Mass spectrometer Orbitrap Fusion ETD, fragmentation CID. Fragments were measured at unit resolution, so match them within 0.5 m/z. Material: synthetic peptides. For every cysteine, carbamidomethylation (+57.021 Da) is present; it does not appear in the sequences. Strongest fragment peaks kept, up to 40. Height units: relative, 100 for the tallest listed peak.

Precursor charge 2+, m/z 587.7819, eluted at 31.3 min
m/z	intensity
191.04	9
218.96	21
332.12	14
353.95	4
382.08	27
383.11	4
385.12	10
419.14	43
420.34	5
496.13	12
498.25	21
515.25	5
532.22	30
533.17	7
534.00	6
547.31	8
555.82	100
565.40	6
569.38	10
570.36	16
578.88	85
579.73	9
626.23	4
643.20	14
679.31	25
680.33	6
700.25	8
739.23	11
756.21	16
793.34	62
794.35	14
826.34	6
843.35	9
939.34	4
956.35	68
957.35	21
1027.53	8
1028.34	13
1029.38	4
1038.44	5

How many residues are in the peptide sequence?
A total of 10 residues.

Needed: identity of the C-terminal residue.
Residue: lysine (K).

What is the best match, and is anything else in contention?
M[Oxidation]AYNFLSGQK [0.99]

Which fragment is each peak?
332.12 -> y3, 419.14 -> y4, 532.22 -> y5, 679.31 -> y6, 793.34 -> y7, 956.35 -> y8, 1027.53 -> y9, 218.96 -> b2, 382.08 -> b3, 496.13 -> b4, 643.20 -> b5, 756.21 -> b6, 843.35 -> b7, 1028.34 -> b9, 515.25 -> y5-17, 939.34 -> y8-17, 626.23 -> b5-17, 739.23 -> b6-17, 826.34 -> b7-17, 191.04 -> a2, 353.95 -> a3, 578.88 -> parent-18^2, 383.11 -> b3 isotope, 420.34 -> y4 isotope, 533.17 -> y5 isotope, 680.33 -> y6 isotope, 794.35 -> y7 isotope, 957.35 -> y8 isotope, 1029.38 -> b9 isotope

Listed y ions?
y3, y4, y5, y6, y7, y8 and y9.

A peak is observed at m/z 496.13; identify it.
At m/z 496.13: b4, corresponding to the first 4 residues (MAYN), charge 1+.